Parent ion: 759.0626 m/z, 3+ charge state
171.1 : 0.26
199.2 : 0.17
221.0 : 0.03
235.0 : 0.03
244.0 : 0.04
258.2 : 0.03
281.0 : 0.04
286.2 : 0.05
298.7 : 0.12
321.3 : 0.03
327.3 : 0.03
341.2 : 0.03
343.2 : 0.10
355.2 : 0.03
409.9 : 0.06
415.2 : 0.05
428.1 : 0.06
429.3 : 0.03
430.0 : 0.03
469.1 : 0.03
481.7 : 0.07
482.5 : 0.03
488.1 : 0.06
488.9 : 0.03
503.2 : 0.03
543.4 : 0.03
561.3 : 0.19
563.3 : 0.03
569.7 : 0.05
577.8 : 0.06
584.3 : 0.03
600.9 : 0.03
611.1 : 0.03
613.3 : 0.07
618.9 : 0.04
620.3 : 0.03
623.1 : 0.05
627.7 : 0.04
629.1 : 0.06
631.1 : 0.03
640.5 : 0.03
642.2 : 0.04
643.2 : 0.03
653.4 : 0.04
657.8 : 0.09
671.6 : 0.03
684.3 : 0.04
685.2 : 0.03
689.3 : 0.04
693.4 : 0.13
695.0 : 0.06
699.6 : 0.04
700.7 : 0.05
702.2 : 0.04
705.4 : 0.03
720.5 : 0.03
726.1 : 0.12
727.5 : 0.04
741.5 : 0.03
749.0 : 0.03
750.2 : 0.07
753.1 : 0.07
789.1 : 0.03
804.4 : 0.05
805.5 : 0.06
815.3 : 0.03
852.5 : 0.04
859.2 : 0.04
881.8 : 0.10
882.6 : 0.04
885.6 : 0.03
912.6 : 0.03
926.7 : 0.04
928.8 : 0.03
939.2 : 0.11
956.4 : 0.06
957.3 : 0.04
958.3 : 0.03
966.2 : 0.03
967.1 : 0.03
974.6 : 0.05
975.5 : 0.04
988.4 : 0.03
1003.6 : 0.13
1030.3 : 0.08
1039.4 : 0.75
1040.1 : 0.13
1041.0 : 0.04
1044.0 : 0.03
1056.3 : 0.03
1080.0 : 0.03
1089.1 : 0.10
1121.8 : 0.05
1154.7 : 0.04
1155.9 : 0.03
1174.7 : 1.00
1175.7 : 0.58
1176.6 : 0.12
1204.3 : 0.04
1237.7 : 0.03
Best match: VVAENADRLADFGLDKPSMVK
Certainty: very high, 99%
PTMs: none | Molecular formula: C99H163N27O32S | Calculated mass: 2274.1678 Da | Explained intensity: 30% | Species: Ruminiclostridium cellulolyticum | Measured neutral mass: 2274.166 Da | Order taken from the database: D7-D11, G13-L14, P17-K21
What each peak is: 171.1 [a2] | 199.2 [b2] | 561.3 [y5] | 584.3 [b6] | 689.3 [y6] | 693.4 [y19(3+)] | 726.1 [y20(3+)] | 804.4 [y7] | 881.8 [y16(2+)] | 939.2 [y17(2+)] | 974.6 [y9] | 975.5 [y9+i] | 1003.6 [y18(2+)] | 1039.4 [y19(2+) or b10] | 1154.7 [b11]

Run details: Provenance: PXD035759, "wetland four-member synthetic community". Experimental condition: organism: Ruminiclostridium cellulolyticum + Desulfovibrio vulgaris + Methanospirillum hungatei + Methanosaeta concilii; strain: H10 + Hildenborough + JF-1 + GP6; material: cells (quad-culture cell pellet); medium: modified VM medium with 10 g/L cellulose. The protein sample was treated with trypsin for digestion. Fragmentation by HCD; spectra measured on LTQ Orbitrap Elite. Low-resolution MS/MS; allow 0.5 m/z on fragment masses.